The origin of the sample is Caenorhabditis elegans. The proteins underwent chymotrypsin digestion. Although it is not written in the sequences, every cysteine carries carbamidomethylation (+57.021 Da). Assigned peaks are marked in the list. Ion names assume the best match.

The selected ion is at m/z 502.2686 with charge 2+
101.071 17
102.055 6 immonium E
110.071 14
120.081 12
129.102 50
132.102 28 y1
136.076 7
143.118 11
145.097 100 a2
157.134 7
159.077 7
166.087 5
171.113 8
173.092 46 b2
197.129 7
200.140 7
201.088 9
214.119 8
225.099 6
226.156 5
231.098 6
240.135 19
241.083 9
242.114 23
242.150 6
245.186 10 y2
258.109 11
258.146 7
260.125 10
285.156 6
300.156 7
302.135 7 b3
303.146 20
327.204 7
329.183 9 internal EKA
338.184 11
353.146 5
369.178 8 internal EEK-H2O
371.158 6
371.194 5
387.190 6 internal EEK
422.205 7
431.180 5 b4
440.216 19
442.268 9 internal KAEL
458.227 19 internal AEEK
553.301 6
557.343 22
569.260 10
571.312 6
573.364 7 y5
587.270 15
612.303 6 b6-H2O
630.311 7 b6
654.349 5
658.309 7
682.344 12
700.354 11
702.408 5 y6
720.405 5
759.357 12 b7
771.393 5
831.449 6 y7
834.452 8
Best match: TAEEKAELL (prob. 0.99)
Molecular formula: C43H74N10O17
Mass error: -0.7 ppm
Intensity explained: 38%
Cleavages seen: 6 of 8
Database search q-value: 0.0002
From protein: DNA-directed RNA polymerases I, II, and III subunit RPABC1 (rpb-5, Q9N5K2)
Protein positions: 153-161
Species: Caenorhabditis elegans
Observed mass: 1002.523 Da